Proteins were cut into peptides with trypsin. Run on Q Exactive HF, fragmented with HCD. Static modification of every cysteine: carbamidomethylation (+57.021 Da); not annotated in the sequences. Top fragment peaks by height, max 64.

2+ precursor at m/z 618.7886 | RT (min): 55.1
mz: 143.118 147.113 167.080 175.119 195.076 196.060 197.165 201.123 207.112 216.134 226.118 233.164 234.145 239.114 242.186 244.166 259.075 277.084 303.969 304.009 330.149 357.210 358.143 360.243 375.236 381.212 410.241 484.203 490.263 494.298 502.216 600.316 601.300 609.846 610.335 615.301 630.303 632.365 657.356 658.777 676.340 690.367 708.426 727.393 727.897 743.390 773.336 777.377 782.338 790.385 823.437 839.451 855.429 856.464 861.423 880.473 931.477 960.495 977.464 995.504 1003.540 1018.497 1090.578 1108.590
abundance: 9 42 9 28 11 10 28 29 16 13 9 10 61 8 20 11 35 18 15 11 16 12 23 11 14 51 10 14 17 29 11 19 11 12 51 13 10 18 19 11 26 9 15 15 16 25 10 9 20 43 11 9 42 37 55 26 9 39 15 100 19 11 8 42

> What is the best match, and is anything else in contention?
EM(+15.99)VANWDSLR
Probability correct: 0.99

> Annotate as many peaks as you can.
mz,ion
175.119,y1
259.075,b2-H2O
277.084,b2
358.143,b3-H2O
375.236,y3
490.263,y4
676.340,y5
790.385,y6
861.423,y7
960.495,y8
Probable co-eluting peptide: KIDGDTIIFSK, 2+, precursor 618.85. Ions: y1 147.113, y2 234.145, b2 242.186, y3 381.212, y4 494.298, y6 708.426, b7 743.390, y8 880.473, y9 995.504, b10 1090.578, y10 1108.590